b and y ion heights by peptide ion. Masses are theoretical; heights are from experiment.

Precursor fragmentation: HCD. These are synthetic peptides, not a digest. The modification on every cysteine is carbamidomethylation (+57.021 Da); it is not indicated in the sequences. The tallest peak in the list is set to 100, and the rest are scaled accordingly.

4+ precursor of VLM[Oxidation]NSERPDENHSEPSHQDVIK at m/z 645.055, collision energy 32
147.113|28% [y1]
213.160|35% [b2]
260.197|15% [y2]
359.265|10% [y3]
360.195|5% [b3]
370.208|6% [y6++]
462.251|21% [y8++]
474.292|5% [y4]
602.351|8% [y5]
638.818|9% [y11++]
672.984|6% [y17+++]
695.839|8% [y12++]
701.976|7% [b18+++]
739.410|5% [y6]
740.009|41% [y19+++]
760.360|9% [y13++]
789.021|100% [y20+++]
826.442|7% [y7]
826.715|40% [y21+++]
866.400|8% [y15++]
923.495|60% [y8]
1052.537|10% [y9]
1109.974|11% [b19++]
1139.569|15% [y10]

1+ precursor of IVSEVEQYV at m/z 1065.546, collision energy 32
118.086|11% [y1]
213.160|57% [b2]
281.150|26% [y2]
300.192|24% [b3]
409.208|8% [y3]
429.234|100% [b4]
528.303|36% [b5]
657.345|24% [b6]
785.404|15% [b7]
948.467|7% [b8]

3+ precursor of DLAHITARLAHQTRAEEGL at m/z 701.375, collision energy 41
132.102|13% [y1]
189.123|10% [y2]
229.118|40% [b2]
300.155|7% [b3]
437.214|24% [b4]
439.746|5% [b8++]
496.288|4% [b9++]
520.760|5% [y9++]
550.298|6% [b5]
674.347|8% [y6]
690.871|3% [y12++]
726.389|14% [y13++]
775.394|13% [y7]
776.913|98% [y14++]
833.455|100% [y15++]
901.985|26% [y16++]
903.453|17% [y8]
937.503|19% [y17++]
1040.512|14% [y9]
1111.549|14% [y10]
1224.633|7% [y11]